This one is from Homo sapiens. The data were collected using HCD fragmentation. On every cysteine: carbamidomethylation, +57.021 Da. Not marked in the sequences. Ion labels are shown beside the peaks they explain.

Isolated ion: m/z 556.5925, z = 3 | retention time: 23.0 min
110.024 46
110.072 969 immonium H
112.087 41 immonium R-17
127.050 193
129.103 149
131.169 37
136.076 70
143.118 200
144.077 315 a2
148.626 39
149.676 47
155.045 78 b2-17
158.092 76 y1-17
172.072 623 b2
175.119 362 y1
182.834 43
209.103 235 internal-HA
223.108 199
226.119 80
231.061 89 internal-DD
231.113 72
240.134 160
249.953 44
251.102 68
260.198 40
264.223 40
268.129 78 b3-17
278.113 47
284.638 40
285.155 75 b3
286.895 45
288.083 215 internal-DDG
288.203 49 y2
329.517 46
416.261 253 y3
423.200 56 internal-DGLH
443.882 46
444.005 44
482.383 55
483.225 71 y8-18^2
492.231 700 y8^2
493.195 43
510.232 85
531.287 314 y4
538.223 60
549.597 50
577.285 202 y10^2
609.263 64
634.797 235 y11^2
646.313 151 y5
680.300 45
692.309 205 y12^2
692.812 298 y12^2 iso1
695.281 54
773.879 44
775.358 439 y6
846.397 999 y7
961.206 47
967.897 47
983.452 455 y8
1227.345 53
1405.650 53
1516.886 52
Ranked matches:
1) NGIDDGLHAEDDQLR	0.99
Formula: C67H106N22O28 | Monoisotopic mass: 1666.7547 Da | Explained intensity: 75% | Protein match: Klotho (KL, Q9UEF7) | Observed mass: 1666.756 Da | Residues the ladder does not order: N1-G2, G6-L7